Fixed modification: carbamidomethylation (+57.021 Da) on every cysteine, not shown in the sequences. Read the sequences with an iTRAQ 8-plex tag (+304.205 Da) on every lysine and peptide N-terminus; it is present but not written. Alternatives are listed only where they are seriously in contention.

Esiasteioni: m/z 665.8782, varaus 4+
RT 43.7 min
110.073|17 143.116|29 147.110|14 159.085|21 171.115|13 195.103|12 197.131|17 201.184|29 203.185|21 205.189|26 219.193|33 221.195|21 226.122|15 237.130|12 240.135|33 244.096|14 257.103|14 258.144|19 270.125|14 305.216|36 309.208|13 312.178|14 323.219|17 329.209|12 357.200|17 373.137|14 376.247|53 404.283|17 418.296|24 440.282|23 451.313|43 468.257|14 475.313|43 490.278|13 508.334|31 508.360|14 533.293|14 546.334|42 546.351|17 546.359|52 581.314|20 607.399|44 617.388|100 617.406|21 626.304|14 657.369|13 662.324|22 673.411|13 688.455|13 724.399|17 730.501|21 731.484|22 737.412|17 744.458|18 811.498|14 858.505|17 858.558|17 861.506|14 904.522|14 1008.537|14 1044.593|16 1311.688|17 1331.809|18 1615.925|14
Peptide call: AVAALQGEGLSVVGTVCHVGK
Estimated confidence: 99%
Mods: only the fixed ones | Molecular formula: C102[13C]14H198N32[15N]2O34S | Calculated mass: 2659.4941 Da | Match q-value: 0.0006 | Observed mass: 2659.484 Da | Order not fixed by the main ion series: L5-E8, G9-V13, G14-C17
Peaks accounted for: b4 = 617.388, b1 = 376.247, b3 = 546.359, y3 = 607.399, b2 = 475.313, y1 = 451.313, y2 = 508.334, y8++ = 581.314, int(GLS) = 258.144, y4 = 744.458, imm(H) = 110.073, b8 = 1044.593

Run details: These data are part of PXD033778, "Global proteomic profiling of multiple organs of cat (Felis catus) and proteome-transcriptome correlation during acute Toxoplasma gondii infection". Species of origin: Felis catus. The sample: time: 7 days post-infection. The protease used was trypsin. MS/MS acquired on TripleTOF 5600.